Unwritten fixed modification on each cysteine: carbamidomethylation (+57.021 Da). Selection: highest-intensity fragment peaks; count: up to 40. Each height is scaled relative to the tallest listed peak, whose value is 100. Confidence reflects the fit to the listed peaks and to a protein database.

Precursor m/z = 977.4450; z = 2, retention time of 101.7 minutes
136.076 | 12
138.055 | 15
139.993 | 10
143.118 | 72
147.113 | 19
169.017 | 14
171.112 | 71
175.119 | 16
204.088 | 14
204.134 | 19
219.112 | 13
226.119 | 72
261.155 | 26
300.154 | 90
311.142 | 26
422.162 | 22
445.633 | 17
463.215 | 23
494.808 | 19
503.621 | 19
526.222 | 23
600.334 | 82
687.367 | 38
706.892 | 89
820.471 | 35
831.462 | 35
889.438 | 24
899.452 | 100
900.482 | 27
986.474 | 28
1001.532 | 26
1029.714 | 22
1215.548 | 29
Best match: AVEYFQDNSPDSPELNK isolated at M+1
Assignment confidence: 0.80
Other candidates: AVEYFQ[Deamidated]DNSPDSPELNK [0.10]
Source protein: Exocyst complex component 7 (EXOC7, Q9UPT5); Taxon: Homo sapiens
Identified fragments under the best match: 147.113 y1, 261.155 y2, 600.334 y5, 687.367 y6, 899.452 y8, 986.474 y9, 1215.548 y11, 171.112 b2, 300.154 b3, 463.215 b4, 143.118 a2, 136.076 Y immonium

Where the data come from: Sample organism: Homo sapiens. Label-free proteomics compared omental adipose tissue from individuals with gestational diabetes mellitus and individuals with normal glucose tolerance to find proteins linked to insulin resistance. Six patients per group were analysed, and follow-up knockdown work used 3T3-L1 adipocytes. The sample: material: omental adipose tissue; method: label-free, Q Exactive. Proteolysis was carried out with trypsin. Fragmented using HCD.